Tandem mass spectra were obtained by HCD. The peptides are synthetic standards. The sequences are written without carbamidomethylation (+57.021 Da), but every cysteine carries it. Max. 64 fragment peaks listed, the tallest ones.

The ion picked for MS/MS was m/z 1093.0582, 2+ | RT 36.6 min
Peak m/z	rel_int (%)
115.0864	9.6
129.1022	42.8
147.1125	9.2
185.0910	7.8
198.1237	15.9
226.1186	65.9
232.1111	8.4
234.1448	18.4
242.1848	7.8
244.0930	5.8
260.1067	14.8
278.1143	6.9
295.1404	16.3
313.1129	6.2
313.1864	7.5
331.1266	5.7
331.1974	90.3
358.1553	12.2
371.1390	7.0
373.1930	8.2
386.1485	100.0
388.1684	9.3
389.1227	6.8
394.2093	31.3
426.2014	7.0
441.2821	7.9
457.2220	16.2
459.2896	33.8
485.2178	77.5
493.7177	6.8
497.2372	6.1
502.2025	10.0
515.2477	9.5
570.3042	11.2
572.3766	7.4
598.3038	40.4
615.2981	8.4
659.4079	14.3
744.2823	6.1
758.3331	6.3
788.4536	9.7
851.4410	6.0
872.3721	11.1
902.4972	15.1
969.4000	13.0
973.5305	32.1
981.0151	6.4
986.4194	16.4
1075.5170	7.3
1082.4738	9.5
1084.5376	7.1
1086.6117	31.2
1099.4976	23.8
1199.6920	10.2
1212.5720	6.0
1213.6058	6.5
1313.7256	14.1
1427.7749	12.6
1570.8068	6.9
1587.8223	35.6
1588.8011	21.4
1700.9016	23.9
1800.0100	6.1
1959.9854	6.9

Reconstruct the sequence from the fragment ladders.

The 2+ precursor ion, m/z 1093.0582, has neutral mass 2184.102 Da.

y ladder, starting at 19.018 for water plus a proton, read from the C-terminus:
y1 147.1125: +128.0947 = K
y2 234.1448: +87.0323 = S
y3 331.1974: +97.0526 = P
y4 459.2896: +128.0922 = K
y5 572.3766: +113.0870 = L/I
y6 659.4079: +87.0313 = S
y7 788.4536: +129.0457 = E
y8 902.4972: +114.0436 = N
y9 973.5305: +71.0333 = A
y10 1086.6117: +113.0812 = L/I
y11 1199.6920: +113.0803 = L/I
y12 1313.7256: +114.0336 = N
y13 1427.7749: +114.0493 = N
y14 1587.8223: +160.0474 = C(+57.02)
y15 1700.9016: +113.0793 = L/I
y17 1959.9854: +259.0838 = perhaps C(+57.02) + V, or M + Q (order unknown)
MH+ minus the last y ion: 225.12 = perhaps P + Q (order unknown)

b series, reading in from the N-terminus, initial value a proton (1.007):
b2 226.1186: +225.1113 = perhaps P + Q (order unknown)
b3 386.1485: +160.0299 = C(+57.02)
b4 485.2178: +99.0693 = V
b5 598.3038: +113.0860 = L/I
b6 758.3331: +160.0293 = C(+57.02)
b7 872.3721: +114.0390 = N
b8 986.4194: +114.0473 = N
b9 1099.4976: +113.0782 = L/I
b10 1212.5720: +113.0744 = L/I

That gives [gap 225.1113]CVLCNNLLANESLKPSK; these steps do not settle the rest. Read L as L or I.

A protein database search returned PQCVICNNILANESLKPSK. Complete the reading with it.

225.1113: PQ, 225.111 by calculation
The peptide's calculated mass is 2184.103 Da.

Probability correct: 0.99
Marked peaks:
y1-H2O+ 129.10
y1+ 147.11
int(PS) 185.09
a2+ 198.12
b2+ 226.12
int(CV-CO) 232.11
y2+ 234.14
int(LK) 242.18
int(NE) 244.09
int(CV) 260.11
int(NES-H2O) 313.11
y3-H2O+ 313.19
int(NES) 331.13
y3+ 331.20
a3+ 358.16
int(CVI) 373.19
b3+ 386.15
int(CNN) 389.12
y4-H2O+ 441.28
a4+ 457.22
y4+ 459.29
b4+ 485.22
a5+ 570.30
y5+ 572.38
b5+ 598.30
y6+ 659.41
b6+ 758.33
y7+ 788.45
b7+ 872.37
y8+ 902.50
b8-NH3+ 969.40
y9+ 973.53
b8+ 986.42
b9-NH3+ 1082.47
prec-NH3++ 1084.54
y10+ 1086.61
b9+ 1099.50
y11+ 1199.69
b10+ 1212.57
y12+ 1313.73
y13+ 1427.77
y14-NH3+ 1570.81
y14+ 1587.82
y15+ 1700.90
y17+ 1959.99